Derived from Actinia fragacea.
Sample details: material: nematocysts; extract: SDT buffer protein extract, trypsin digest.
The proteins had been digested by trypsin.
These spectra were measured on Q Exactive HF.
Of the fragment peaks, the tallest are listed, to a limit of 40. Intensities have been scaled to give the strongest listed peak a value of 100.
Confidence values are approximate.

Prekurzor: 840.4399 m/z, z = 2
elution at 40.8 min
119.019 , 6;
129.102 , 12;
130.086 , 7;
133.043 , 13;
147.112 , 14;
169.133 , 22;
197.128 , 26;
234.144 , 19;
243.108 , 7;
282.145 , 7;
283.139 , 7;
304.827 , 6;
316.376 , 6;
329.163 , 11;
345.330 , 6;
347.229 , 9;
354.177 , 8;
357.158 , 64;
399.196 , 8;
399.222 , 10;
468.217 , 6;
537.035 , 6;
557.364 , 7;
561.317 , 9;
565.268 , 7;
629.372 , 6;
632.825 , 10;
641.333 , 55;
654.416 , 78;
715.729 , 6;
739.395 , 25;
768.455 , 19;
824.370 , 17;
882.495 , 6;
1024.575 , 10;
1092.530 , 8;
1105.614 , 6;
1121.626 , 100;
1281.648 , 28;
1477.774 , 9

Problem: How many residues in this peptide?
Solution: The peptide is 16 residues long.

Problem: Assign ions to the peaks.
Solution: y1-H2O (129.10), y1-NH3 (130.09), Imm-C(cam) (133.04), y1 (147.11), int. PV-CO (169.13), int. PV (197.13), y2 (234.14), b3-H2O (282.15), int. PGQ (283.14), y3 (347.23), int. PGQA (354.18), int. PVC[+57.0215] (357.16), b4 (399.22), int. PGQAN (468.22), y5 (557.36), y11 2+ (561.32), int. PGQANP (565.27), y12-NH3 2+ (632.83), y12 2+ (641.33), y6 (654.42), y14 2+ (739.40), y7 (768.46), y10 (1024.58), y11 (1121.63), y12 (1281.65), y14 (1477.77)

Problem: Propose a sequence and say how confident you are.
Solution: TTPVC[+57.0215]PGQANPPILSK - secure

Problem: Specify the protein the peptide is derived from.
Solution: Fibronectin type-III domain-containing protein 3A-like (LOC116297144, A0A6P8I0V7, Actinia tenebrosa), residues 560 to 575.